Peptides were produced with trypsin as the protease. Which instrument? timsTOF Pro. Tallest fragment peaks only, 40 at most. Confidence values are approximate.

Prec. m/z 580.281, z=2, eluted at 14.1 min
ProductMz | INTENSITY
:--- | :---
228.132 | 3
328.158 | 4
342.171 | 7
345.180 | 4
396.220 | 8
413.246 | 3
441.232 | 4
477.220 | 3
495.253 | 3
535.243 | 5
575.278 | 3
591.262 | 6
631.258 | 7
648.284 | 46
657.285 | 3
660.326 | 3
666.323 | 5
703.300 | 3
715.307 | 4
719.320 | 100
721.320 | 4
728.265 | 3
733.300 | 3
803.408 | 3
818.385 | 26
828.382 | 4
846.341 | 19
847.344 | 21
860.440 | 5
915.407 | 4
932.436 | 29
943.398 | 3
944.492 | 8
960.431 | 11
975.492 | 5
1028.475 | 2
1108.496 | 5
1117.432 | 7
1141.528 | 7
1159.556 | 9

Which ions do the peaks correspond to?
b3 = 228.132, b4 = 342.171, y5 = 477.220, b6-NH3 = 495.253, y6 = 591.262, y7-NH3 = 631.258, y7 = 648.284, b8-NH3 = 666.323, y8 = 719.320, y9 = 818.385, y10-NH3 = 915.407, y10 = 932.436, y11-NH3 = 1028.475, p = 1159.556

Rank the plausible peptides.
GGINVAGNGMGGR [0.99]

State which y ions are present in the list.
y5, y6, y7, y8, y9 and y10.

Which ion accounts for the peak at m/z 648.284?
m/z 648.284 represents y7, namely the last 7 residues (GNGMGGR), charge 1+.